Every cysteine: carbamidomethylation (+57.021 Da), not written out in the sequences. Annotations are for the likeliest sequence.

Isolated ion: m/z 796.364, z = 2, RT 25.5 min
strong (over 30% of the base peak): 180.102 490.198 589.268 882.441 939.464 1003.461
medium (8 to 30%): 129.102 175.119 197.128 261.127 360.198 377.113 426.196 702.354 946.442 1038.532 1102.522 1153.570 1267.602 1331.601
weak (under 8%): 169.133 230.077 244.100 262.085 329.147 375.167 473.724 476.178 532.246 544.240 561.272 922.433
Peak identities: 175.119 y1+, 360.198 y3+, 532.246 y5+, 702.354 y7+, 946.442 y9+, 473.724 y9++, 1102.522 y11+, 1331.601 y13+, 261.127 b2+, 375.167 b3+, 490.198 b4+, 589.268 b5+, 1003.461 b9+, 882.441 y9-CH4SO+, 939.464 y10-CH4SO+, 1038.532 y11-CH4SO+, 1267.602 y13-CH4SO+, 197.128 b2-CH4SO+, 426.196 b4-CH4SO+, 561.272 a5+, 230.077 ND internal, 262.085 M[Oxidation]N internal, 329.147 NDV internal, 377.113 M[Oxidation]ND internal, 476.178 M[Oxidation]NDV internal
ID: LM[Oxidation]NDVGPM[Oxidation]IGGDNAR (firm, 99%)
Calculated mass: 1590.7130 Da; Bond coverage: 10 of 14; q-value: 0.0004; From protein: Importin beta-1 subunit (LMXM_33_0490, E9B4L7); Residues: 452-466; Organism: Leishmania mexicana; Measured neutral mass: 1590.713 Da; Stretches of unproven order: L1-M2, P7-M8, G11-D12, N13-A14

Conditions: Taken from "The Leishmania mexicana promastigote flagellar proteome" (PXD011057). This one is from Leishmania mexicana MHOM/GT/2001/U1103. Calcium shock and shearing, sucrose gradient centrifugation, 1% octylglucoside soluble/insoluble split; SDS-PAGE lanes cut into eight gel slices, TCEP/iodoacetamide, PNGase F deglycosylation, trypsin digestion, C18 desalting; Ultimate 3000 RSLCnano coupled to Q Exactive Orbitrap. The sample: run type: fraction series; time: promastigote stage; material: deflagellated cell bodies; extract: detergent-soluble (1% octylglucoside supernatant); fraction: gel slice 3. Cleaved with trypsin. Mass spectrometer: Q Exactive.